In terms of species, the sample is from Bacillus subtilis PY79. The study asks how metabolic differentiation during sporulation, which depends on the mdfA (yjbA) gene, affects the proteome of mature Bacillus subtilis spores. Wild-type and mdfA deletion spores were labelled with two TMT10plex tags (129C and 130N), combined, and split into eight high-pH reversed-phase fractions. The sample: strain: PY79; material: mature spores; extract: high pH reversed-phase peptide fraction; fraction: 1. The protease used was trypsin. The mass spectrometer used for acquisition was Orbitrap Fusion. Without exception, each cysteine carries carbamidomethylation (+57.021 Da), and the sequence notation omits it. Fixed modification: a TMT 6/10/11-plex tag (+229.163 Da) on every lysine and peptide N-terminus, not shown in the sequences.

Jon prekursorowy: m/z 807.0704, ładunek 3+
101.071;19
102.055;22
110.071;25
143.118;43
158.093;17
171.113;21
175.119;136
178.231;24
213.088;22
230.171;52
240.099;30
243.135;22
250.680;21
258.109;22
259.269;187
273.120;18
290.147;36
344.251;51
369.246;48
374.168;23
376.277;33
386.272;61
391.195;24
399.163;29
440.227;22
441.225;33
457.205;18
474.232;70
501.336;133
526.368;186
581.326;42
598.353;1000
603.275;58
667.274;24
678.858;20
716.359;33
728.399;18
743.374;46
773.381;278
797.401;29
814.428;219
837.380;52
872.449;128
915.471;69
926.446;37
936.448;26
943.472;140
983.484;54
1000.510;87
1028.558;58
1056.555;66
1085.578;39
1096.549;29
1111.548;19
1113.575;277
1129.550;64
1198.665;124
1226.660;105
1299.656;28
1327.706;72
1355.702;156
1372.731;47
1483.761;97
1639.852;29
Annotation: imm. Q = 101.071 | imm. E = 102.055 | internal LG-28 = 143.118 | y1-17 = 158.093 | internal LG = 171.113 | y1 = 175.119 | internal PN[Deamidated] = 213.088 | whole tag = 230.171 | internal EQ-18 = 240.099 | internal EL = 243.135 | internal EQ = 258.109 | y2-17 = 273.120 | y2 = 290.147 | y3-17 = 374.168 | b1 = 386.272 | y3 = 391.195 | y4-64 = 474.232 | b3-17 = 581.326 | b3 = 598.353 | y5-64 = 603.275 | y5 = 667.274 | y6-64 = 716.359 | y7-64 = 773.381 | b5-17 = 797.401 | b5 = 814.428 | y7 = 837.380 | y8-64 = 872.449 | a6 = 915.471 | b6-17 = 926.446 | y8 = 936.448 | b6 = 943.472 | y9-64 = 1000.510 | a7 = 1028.558 | b7 = 1056.555 | a8 = 1085.578 | b8-17 = 1096.549 | b8 = 1113.575 | y10-64 = 1129.550 | a9 = 1198.665 | b9 = 1226.660 | y12-64 = 1299.656 | a10 = 1327.706 | b10 = 1355.702 | b11 = 1483.761 | b13 = 1639.852
Proposed sequence: RPN[Deamidated]TDELGLEQVGIEM[Oxidation]TDR, confident
PTMs: deamidation on N3 and oxidation on M16
Calculated monoisotopic mass: 2418.1900 Da
Precursor error: -0.2 ppm
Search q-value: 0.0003
Source protein: Dihydrolipoyl dehydrogenase (pdhD, P21880)